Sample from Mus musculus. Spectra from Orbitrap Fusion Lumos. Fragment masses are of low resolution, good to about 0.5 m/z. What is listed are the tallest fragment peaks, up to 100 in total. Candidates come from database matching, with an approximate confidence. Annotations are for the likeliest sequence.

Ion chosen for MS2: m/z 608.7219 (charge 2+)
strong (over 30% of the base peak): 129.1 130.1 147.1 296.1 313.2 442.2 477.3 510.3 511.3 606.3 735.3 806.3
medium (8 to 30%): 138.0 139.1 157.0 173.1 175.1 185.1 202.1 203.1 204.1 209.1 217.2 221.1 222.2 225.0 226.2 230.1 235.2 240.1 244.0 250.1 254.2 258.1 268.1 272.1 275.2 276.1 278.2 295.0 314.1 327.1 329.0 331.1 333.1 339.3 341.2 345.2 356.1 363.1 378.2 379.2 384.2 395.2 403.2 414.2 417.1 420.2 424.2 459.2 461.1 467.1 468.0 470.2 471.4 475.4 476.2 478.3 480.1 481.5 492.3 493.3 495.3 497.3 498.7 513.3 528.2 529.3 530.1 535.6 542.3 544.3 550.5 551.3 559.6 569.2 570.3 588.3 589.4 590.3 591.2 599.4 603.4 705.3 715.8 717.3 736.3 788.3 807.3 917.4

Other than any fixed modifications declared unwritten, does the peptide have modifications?
Yes, list phosphorylation on S1.

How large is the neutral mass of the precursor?
Subtract 1.00728 from the m/z and multiply the result by 2: 1215.429 Da.

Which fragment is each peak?
ion	m/z
y1	147.1
y2	276.1
y3	363.1
y4	420.2
y5	477.3
y6	606.3
y7	735.3
y8	806.3
y1-H2O	129.1
y3-H2O	345.2
y6-H2O	588.3
y7-H2O	717.3
y8-H2O	788.3
y9-NH3	917.4
b2-H3PO4	185.1
b3-H3PO4	313.2
b4-H3PO4	384.2
b5-H3PO4	513.3
y5 M+1	478.3
y6-H2O M+1	589.4
y7 M+1	736.3
y8 M+1	807.3

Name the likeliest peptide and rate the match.
S(+79.97)DQAEEGGSEK
Reliability: almost certain, 99%

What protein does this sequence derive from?
Neurofilament medium polypeptide (Nefm, P08553), residues 537 to 547.

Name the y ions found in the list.
y1, y2, y3, y4, y5, y6, y7 and y8.